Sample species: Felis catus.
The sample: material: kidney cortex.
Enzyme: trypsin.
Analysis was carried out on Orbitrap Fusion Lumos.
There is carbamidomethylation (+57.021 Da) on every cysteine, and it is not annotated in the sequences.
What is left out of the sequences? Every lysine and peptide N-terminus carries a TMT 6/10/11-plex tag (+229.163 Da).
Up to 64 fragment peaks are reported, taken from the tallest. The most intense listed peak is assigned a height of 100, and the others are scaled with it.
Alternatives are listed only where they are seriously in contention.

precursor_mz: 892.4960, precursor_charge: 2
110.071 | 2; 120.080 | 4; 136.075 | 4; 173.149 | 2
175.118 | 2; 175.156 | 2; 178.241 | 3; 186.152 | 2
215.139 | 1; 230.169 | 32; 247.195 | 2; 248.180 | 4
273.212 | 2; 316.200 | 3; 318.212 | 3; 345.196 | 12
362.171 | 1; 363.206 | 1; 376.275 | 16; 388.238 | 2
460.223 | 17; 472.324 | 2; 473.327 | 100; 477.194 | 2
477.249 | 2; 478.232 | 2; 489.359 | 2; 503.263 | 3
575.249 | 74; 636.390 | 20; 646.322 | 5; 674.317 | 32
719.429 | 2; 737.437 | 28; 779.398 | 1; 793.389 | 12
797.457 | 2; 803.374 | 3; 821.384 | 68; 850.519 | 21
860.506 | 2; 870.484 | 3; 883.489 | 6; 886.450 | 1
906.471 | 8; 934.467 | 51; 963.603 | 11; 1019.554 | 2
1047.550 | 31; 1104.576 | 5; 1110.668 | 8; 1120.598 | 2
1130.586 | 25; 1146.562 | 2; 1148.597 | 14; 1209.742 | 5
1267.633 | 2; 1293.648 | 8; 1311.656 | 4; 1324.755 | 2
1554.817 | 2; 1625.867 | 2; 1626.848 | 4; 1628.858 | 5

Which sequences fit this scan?
  DDDVFIITYPK (prob. 99%)

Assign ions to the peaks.
- y2, 473.327
- b3, 575.249
- b5, 821.384
- b6, 934.467
- b4, 674.317
- whole tag, 230.169
- b7, 1047.550
- y4, 737.437
- b8-H2O, 1130.586
- y5, 850.519
- y3, 636.390
- b2, 460.223
- y1, 376.275
- b8, 1148.597
- a5, 793.389
- b1, 345.196
- y6, 963.603
- b9-H2O, 1293.648
- y7, 1110.668
- a6, 906.471
- precursor-H2O(2+), 883.489
- a4, 646.322
- y8, 1209.742
- b9, 1311.656
- imm F, 120.080
- imm Y, 136.075
- b5-H2O, 803.374
- y9, 1324.755
- a7, 1019.554
- y4-H2O, 719.429
- int DDVF, 477.194
- a8, 1120.598
- int IT, 215.139
- int DVF, 362.171

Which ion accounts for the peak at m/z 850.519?
What appears at m/z 850.519 is y5, namely the last 5 residues (ITYPK), charge 1+.

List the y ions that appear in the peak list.
y1, y2, y3, y4, y5, y6, y7, y8 and y9.